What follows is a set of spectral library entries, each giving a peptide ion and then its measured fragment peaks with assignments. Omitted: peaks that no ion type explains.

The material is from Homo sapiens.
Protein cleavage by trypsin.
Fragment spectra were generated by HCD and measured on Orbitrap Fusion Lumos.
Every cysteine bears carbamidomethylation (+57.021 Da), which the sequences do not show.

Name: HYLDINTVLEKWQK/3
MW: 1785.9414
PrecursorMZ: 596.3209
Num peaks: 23
110.071 34 immonium H
129.102 44 y1-H2O
136.075 45 immonium Y
147.112 41 y1
273.134 22 a2
301.128 23 b2
378.687 15 b6++
416.239 26 y6++
420.206 27 b7-H2O++
429.211 16 b7++
461.250 26 y3
529.241 48 b4
589.344 15 y4
590.318 13 p-H2O+++
590.647 31 p-NH3+++
642.324 53 b5
718.388 23 y5
743.917 16 y12++
756.367 43 b6
831.472 100 y6
839.406 29 b7-H2O
857.414 45 b7
930.539 34 y7
Est. probability: 0.99

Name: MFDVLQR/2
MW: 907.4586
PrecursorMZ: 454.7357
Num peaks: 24
120.081 38 immonium F
158.092 2 y1-NH3
175.119 19 y1
185.165 2 internal-VL-CO
187.108 2 internal-DV-CO
213.160 3 internal-VL
215.102 2 internal-DV
235.108 2 internal-FD-CO
242.150 5 internal-LQ
251.121 62 a2
263.102 3 internal-FD
279.116 7 b2
286.151 5 y2-NH3
303.177 5 y2
341.218 2 internal-VLQ
362.171 2 internal-FDV
394.143 11 b3
399.234 3 y3-NH3
416.261 21 y3
515.329 35 y4
613.330 4 y5-NH3
630.356 100 y5
760.398 2 y6-NH3
777.424 61 y6
Est. probability: 0.99

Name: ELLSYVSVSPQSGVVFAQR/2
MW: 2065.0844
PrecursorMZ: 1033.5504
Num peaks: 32
136.076 7 immonium Y
175.119 8 y1
215.139 9 a2
243.134 14 b2
251.103 7 internal-SY
332.161 4 internal-SYV-H2O
338.208 5 b3-H2O
350.172 4 internal-SYV
356.219 5 b3
374.215 8 y3
425.241 11 b4-H2O
443.251 5 b4
521.285 11 y4
588.310 11 y11++
606.315 6 b5
620.352 8 y5
687.374 5 b6-H2O
705.383 5 b6
774.405 5 b7-H2O
776.443 6 y7
863.475 8 y8
1088.587 74 y10
1175.620 100 y11
1274.689 22 y12
1361.720 64 y13
1362.723 67 y13 M+1
1460.789 24 y14
1461.790 33 y14 M+1
1623.849 7 y15
1624.854 9 y15 M+1
1710.883 6 y16
1711.890 8 y16 M+1
Est. probability: 0.99

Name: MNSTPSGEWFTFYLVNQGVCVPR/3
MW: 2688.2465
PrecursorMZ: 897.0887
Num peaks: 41
120.080 34 immonium F
136.075 38 immonium Y
159.091 6 immonium W
175.119 10 y1
243.108 11 internal-NQ
246.090 18 b2
255.145 6 y2-NH3
272.171 69 y2
300.129 5 internal-NQG
315.112 8 b3-H2O
333.122 5 b3
371.157 7 internal-PSGE
371.240 12 y3
416.159 21 b4-H2O
434.170 6 b4
531.270 46 y4
557.235 6 internal-PSGEW
630.340 15 y5
687.360 67 y6
704.306 10 internal-PSGEWF
798.397 8 y7-NH3
804.315 7 b8
815.418 23 y7
912.438 14 y8-NH3
929.462 100 y8
990.396 8 b9
1011.499 14 y9-NH3
1028.531 59 y9
1120.435 7 b10-NH3
1124.587 7 y10-NH3
1141.614 22 y10
1220.501 13 b11-H2O
1238.520 9 b11
1287.657 7 y11-NH3
1304.678 19 y11
1368.566 9 b12-NH3
1385.579 10 b12
1386.581 14 b12 M+1
1451.747 6 y12
1452.753 9 y12 M+1
1548.634 8 b13
Est. probability: 0.99

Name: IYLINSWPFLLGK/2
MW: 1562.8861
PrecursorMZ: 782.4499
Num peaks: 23
120.081 13 immonium F
129.102 16 y1-H2O
136.075 33 immonium Y
147.113 5 y1
159.091 8 immonium W
199.180 16 internal-LI-CO
204.134 14 y2
227.176 11 internal-LI
228.134 5 internal-IN
245.129 8 internal-PF
249.160 51 a2
277.154 100 b2
317.218 16 y3
358.213 8 internal-PFL
390.238 40 b3
430.302 7 y4
674.424 52 y6
860.502 19 y7
947.534 15 y8
1044.557 10 y9-NH3
1061.578 51 y9
1174.658 21 y10
1287.745 13 y11
Est. probability: 0.99